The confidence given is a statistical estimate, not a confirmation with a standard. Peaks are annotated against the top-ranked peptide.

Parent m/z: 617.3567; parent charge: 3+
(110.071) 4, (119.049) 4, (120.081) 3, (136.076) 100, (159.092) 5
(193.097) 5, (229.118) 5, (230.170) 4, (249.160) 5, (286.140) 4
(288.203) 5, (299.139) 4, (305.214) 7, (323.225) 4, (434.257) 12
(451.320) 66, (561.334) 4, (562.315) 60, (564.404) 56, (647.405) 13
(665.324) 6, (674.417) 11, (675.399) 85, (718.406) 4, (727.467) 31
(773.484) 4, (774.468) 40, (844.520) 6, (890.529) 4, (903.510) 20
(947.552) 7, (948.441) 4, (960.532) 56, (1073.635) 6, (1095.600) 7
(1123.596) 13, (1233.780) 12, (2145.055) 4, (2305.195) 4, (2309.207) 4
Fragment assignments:
imm Y: 136.076
b3: 675.399
y1: 451.320
b2: 562.315
y2: 564.404
b6: 960.532
b4: 774.468
y3: 727.467
b5: 903.510
b7: 1123.596
a3: 647.405
b1: 434.257
a7: 1095.600
y5: 947.552
cleaved tag: 305.214
int VE: 229.118
int VEG: 286.140
y4: 890.529
Assignment: [TMTpro]-EQIVEGYYLK[TMTpro] - 99%
Modifications: a TMTpro tag on the N-terminus and a TMTpro tag on K10; Theoretical neutral mass: 1849.0482 Da; Error: +0.0 ppm; Backbone bonds with an ion: 9 of 9; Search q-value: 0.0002; Taxon: Rattus norvegicus; Observed mass: 1849.048 Da; Stretches of unproven order: none

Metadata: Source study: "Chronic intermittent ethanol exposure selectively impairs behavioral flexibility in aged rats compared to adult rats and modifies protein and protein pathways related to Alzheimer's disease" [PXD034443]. Species of origin: Rattus norvegicus. Cleaved with trypsin. Data were collected on Q Exactive HF.